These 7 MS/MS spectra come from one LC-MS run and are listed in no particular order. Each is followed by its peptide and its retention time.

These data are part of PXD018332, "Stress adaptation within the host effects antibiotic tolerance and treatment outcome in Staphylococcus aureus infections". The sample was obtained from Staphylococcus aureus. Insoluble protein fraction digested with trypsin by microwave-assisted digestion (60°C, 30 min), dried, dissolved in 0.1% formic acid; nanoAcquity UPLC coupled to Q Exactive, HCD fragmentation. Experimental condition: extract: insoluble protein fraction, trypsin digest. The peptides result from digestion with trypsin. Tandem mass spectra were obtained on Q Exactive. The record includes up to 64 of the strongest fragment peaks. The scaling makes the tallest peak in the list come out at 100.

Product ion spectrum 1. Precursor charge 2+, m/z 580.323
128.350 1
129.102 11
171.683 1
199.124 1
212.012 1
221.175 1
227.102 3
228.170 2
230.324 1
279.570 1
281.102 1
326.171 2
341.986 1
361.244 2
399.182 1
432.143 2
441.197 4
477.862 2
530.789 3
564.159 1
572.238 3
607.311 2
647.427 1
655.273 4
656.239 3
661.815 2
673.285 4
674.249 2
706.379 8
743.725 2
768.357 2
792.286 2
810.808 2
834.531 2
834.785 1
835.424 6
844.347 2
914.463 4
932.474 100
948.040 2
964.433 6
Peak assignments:
361.244: y3 +TIK
607.311: y5 +DM
706.379: y6 +V
835.424: y7 +E
932.474: y8 +P
530.789: y9++ +K
228.170: b2 +VK
129.102: y1-H2O
914.463: y8-H2O
326.171: b6-NH3++
227.102: internal PE
441.197: internal PEVD
572.238: internal PEVDM
673.285: internal PEVDMT
Proposed sequence: VKPEVDMTIK
Certainty: firm, 99%
Not ruled out: none
Retention time: 32.0 min

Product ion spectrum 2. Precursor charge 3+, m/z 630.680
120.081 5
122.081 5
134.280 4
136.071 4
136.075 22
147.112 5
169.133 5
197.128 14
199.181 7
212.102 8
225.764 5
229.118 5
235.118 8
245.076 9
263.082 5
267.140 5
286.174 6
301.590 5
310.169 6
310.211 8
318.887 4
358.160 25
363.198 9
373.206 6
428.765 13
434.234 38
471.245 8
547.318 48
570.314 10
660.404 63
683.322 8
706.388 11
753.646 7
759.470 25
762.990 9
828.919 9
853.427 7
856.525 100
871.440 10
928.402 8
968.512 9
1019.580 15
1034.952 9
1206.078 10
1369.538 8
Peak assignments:
363.198: y3 +TSR
434.234: y4 +A
547.318: y5 +L
660.404: y6 +L
759.470: y7 +V
856.525: y8 +P
428.765: y8++
1019.580: y9 +Y
229.118: b2 +LD
358.160: b3 +E
471.245: b4 +L
570.314: b5 +V
871.440: b8 +ATE
853.427: b8-H2O
169.133: internal PV-CO
197.128: internal PV
245.076: internal DE
286.174: internal LAT
310.211: internal PVL
373.206: internal LATS
136.075: imm Y
Proposed sequence: LDELVATEYPVLLATSR
Certainty: firm, 99%
Not ruled out: none
Retention time: 72.1 min

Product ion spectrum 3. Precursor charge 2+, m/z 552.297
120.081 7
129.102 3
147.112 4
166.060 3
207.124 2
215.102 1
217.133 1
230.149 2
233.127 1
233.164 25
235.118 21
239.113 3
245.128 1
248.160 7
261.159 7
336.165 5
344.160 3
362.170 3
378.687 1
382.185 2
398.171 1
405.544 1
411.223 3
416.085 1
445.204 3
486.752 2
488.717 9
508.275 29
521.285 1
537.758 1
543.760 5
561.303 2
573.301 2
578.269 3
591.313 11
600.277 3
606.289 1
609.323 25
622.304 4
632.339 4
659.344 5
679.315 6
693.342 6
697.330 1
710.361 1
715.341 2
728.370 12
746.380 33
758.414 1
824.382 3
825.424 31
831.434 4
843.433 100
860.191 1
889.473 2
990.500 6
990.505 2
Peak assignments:
147.112: y1 +K
248.160: y2 +T
411.223: y3 +Y
508.275: y4 +P
609.323: y5 +T
746.380: y6 +H
843.433: y7 +P
990.505: y8 +F
261.159: b2 +IF
129.102: y1-H2O
230.149: y2-H2O
591.313: y5-H2O
728.370: y6-H2O
825.424: y7-H2O
486.752: y8-H2O++
233.164: a2
207.124: internal PH-CO
217.133: internal FP-CO
235.118: internal PH
239.113: internal HT
245.128: internal FP
336.165: internal PHT
344.160: internal TPY-H2O
362.170: internal TPY
382.185: internal FPH
697.330: internal PHTPYT
120.081: imm F
Proposed sequence: IFPHTPYTK
Certainty: firm, 99%
Not ruled out: none
Retention time: 31.9 min

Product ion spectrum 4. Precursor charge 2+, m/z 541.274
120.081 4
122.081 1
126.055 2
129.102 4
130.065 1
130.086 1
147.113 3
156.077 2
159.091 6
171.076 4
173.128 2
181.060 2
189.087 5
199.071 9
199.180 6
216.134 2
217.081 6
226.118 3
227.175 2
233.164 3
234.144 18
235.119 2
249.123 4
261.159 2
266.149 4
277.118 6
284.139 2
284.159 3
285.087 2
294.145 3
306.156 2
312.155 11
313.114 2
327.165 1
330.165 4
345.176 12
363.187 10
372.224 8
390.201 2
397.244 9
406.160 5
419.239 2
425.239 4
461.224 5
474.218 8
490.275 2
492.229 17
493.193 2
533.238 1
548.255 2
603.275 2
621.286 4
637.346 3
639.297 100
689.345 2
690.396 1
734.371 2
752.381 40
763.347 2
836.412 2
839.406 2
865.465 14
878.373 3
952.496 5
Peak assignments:
147.113: y1 +K
234.144: y2 +S
363.187: y3 +E
492.229: y4 +E
639.297: y5 +F
752.381: y6 +I
865.465: y7 +L
952.496: y8 +S
217.081: b2 +ES
330.165: b3 +L
129.102: y1-H2O
130.086: y1-NH3
216.134: y2-H2O
345.176: y3-H2O
474.218: y4-H2O
621.286: y5-H2O
734.371: y6-H2O
199.071: b2-H2O
312.155: b3-H2O
425.239: b4-H2O
189.087: a2
199.180: internal LI-CO
227.175: internal LI
233.164: internal IF-CO
249.123: internal FE-CO
261.159: internal IF
277.118: internal FE
390.201: internal IFE
406.160: internal FEE
493.193: internal FEES
120.081: imm F
Proposed sequence: ESLIFEESK
Certainty: firm, 99%
Not ruled out: none
Retention time: 42.1 min

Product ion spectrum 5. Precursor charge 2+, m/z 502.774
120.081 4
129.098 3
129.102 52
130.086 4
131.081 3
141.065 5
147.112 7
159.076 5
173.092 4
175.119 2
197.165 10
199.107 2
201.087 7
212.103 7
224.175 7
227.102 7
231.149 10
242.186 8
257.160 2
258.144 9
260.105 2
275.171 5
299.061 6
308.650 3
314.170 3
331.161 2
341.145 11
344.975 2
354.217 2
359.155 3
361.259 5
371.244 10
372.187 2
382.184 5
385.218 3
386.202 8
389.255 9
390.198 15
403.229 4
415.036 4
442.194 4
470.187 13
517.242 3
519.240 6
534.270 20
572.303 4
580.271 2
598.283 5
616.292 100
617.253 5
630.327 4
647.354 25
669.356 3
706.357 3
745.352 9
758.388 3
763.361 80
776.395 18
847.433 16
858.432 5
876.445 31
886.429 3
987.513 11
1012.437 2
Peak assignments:
147.112: y1 +K
390.198: y3 +NE
519.240: y4 +E
616.292: y5 +P
308.650: y5++
763.361: y6 +F
382.184: y6++
876.445: y7 +L
242.186: b2 +KL
389.255: b3 +F
858.432: b7
129.102: y1-H2O
130.086: y1-NH3
258.144: y2-H2O
372.187: y3-H2O
598.283: y5-H2O
745.352: y6-H2O
224.175: b2-H2O
371.244: b3-H2O
361.259: a3
199.107: internal PE-CO
227.102: internal PE
341.145: internal PEN
470.187: internal PENE
120.081: imm F
Proposed sequence: KLFPENEK
Certainty: firm, 99%
Not ruled out: none
Retention time: 22.0 min

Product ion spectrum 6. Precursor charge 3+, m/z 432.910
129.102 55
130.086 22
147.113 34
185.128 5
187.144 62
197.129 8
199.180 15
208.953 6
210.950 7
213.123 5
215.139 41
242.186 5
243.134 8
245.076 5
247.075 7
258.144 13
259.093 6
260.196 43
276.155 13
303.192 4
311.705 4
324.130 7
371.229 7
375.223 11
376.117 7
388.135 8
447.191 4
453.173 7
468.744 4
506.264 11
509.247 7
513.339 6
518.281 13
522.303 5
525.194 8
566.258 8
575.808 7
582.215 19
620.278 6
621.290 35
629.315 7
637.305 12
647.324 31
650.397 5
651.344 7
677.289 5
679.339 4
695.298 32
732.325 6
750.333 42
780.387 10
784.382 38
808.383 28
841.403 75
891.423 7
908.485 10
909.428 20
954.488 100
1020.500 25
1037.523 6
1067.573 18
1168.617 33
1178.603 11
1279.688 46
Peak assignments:
147.113: y1 +K
260.196: y2 +I
518.281: y4 +EE
647.324: y5 +E
784.382: y6 +H
841.403: y7 +G
954.488: y8 +L
1067.573: y9 +I
1168.617: y10 +T
513.339: b5
650.397: b6 +H
908.485: b8 +EE
1037.523: b9 +E
575.808: b10++ +I
129.102: y1-H2O
130.086: y1-NH3
242.186: y2-H2O
371.229: y3-H2O
629.315: y5-H2O
468.744: y8-H2O++
213.123: b2-NH3
1020.500: b9-NH3
187.144: internal TI-CO
197.129: internal TI-H2O
215.139: internal TI
259.093: internal EE
324.130: internal GHE
388.135: internal EEE
453.173: internal GHEE
525.194: internal HEEE
Proposed sequence: KTILGHEEEIK
Certainty: firm, 99%
Not ruled out: none
Apparently also in the isolation window: IEDMVEK (2+), giving b2 243.134, y2 276.155, y3 375.223, y4 506.264, y5 621.290, y6 750.333
Retention time: 22.4 min

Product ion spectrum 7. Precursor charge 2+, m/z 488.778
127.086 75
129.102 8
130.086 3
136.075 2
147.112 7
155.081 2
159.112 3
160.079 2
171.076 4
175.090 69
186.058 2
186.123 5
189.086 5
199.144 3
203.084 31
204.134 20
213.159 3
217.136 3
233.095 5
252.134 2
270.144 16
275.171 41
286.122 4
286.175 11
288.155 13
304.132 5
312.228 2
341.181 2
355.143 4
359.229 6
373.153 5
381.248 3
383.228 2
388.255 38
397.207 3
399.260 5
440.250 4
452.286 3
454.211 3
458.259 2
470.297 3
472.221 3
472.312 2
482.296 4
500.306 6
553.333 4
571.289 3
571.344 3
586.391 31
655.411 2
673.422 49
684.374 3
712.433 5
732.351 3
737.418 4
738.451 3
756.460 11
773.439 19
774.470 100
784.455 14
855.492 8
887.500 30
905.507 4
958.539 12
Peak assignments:
147.112: y1 +K
204.134: y2 +G
275.171: y3 +A
388.255: y4 +I
586.391: y6 +VV
673.422: y7 +S
774.470: y8 +T
905.507: y9 +M
203.084: b2 +AM
304.132: b3 +T
129.102: y1-H2O
130.086: y1-NH3
186.123: y2-H2O
470.297: y5-NH3
655.411: y7-H2O
756.460: y8-H2O
887.500: y9-H2O
286.122: b3-H2O
373.153: b4-H2O
472.221: b5-H2O
571.289: b6-H2O
684.374: b7-H2O
175.090: a2
171.076: internal TS-H2O
189.086: internal TS
199.144: internal VV
213.159: internal VI
233.095: internal MT
270.144: internal TSV-H2O
286.175: internal SVV
288.155: internal TSV
312.228: internal VVI
399.260: internal SVVI
Proposed sequence: AMTSVVIAGK
Certainty: firm, 99%
Not ruled out: none
Retention time: 33.8 min